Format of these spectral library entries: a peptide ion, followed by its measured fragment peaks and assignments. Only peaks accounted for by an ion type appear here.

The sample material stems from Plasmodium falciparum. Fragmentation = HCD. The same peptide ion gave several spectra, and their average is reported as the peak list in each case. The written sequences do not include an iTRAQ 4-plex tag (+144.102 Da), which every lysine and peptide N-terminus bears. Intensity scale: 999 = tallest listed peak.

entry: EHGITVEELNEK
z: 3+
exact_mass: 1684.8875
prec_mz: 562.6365
x: [534.302,291.215,664.355,332.681,581.318,110.072,468.233,647.387,341.686,520.263,420.258,402.247,455.742,517.275,776.429,145.109,905.472,682.366,173.129,215.140,553.324,910.478,411.212,1039.518,763.424,382.215,259.093,201.124,291.163,206.110,781.434,234.620,229.119,274.153,241.083,888.447,758.420,887.460,630.360,197.129,228.135,759.408]
ab: [999,935,774,728,486,431,430,428,405,400,387,345,317,254,244,217,209,183,178,177,175,167,167,163,152,141,130,130,128,122,99,95,93,92,85,81,80,73,70,67,63,60]
ann: ["y3","y1","b5-H2O","b5-H2O++","b4","imm. H","b3","y4","b5++","b8++","y2","y2-H2O","b7++","y3-NH3","y5","whole tag","y6","b5","internal-TV-CO","internal-IT","a4","b7","b2","b8","b6-H2O","b6-H2O++","internal-EE","internal-TV","b4++","b2++","b6","b3++","internal-VE","b1","internal-EE-H2O","y6-NH3","y5-H2O","y6-H2O","y4-NH3","internal-IT-H2O","internal-LN","y5-NH3"]
Chance of being right: 99%

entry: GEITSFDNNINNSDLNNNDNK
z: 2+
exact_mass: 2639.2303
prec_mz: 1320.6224
x: [331.175,405.260,444.259,291.216,527.297,894.437,614.330,303.180,145.109,416.264,632.339,545.309,975.501,748.374,1122.520,862.417,388.232,520.286,229.094,634.330,1008.480,761.400,845.385,1105.501,1177.562,1388.632,202.130,1090.529,958.475,230.078,1235.605,1291.599,751.413,184.072,1405.646,1160.530,779.410,731.347,617.302,1094.530,174.135,344.120,604.343,202.083,1073.505,200.140,342.178,1274.582,228.135,387.248]
ab: [999,838,666,553,436,360,253,251,229,225,204,202,186,185,184,173,164,162,162,143,130,125,91,89,89,86,82,82,81,76,75,71,68,66,60,54,51,51,51,47,46,42,42,41,38,34,34,32,31,29]
ann: ["b2","y2","b3","y1","b4-H2O","b7","b5-H2O","a2","whole tag","a3","b5","b4","y7","y5","b9","y6","y2-NH3","y3","internal-NN","y4","b8","b6-H2O","y6-NH3","b9-NH3","y9","y11-NH3","b1","y8","y7-NH3","internal-DN","b10","y10","a6","internal-NS-H2O","y11","y9-NH3","b6","y5-NH3","y4-NH3","a9","a1","internal-DNN","a5","internal-NS","y8-NH3","internal-NI-CO","internal-NNI","y10-NH3","internal-NI","y2-H2O"]
Chance of being right: 99%

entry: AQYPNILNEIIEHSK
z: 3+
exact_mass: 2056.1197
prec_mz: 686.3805
x: [378.247,507.269,718.364,291.215,515.306,831.449,757.433,644.349,212.103,344.205,110.071,479.274,626.339,136.076,145.108,244.093,870.518,357.177,258.157,325.187,944.533,228.134,1113.603,775.938,497.296,803.454,226.082,215.139,216.145,557.305,681.362,216.098,999.560,199.180,1187.618,267.109,435.763,360.236,313.673,379.220,243.134,767.421,552.315,1226.688,249.098,322.678,188.151,227.176,200.139,739.424]
ab: [999,966,928,811,734,600,560,505,379,377,371,345,264,261,237,194,177,161,160,155,147,147,137,133,133,118,107,94,89,89,88,83,79,79,78,77,75,75,74,73,67,65,62,59,56,54,53,53,52,48]
ann: ["y2","b3","b5","y1","y3","b6","y5","y4","internal-PN","b2","imm. H","a3","y4-H2O","imm. Y","whole tag","internal-NE","y6","internal-LNE","y3++","internal-PNI","b7","internal-NI","y8","y12++","y3-H2O","a6","internal-NE-H2O","internal-EI-CO","b1","y8++","internal-PNILNE","internal-NE-CO","y7","internal-IL-CO","b9","internal-EH","y6++","y2-H2O","y4-H2O++","y5++","internal-EI","y12-NH3++","internal-PNILN","y9","internal-EH-H2O","y4++","a1","internal-IL","internal-NI-CO","y5-H2O"]
Chance of being right: 99%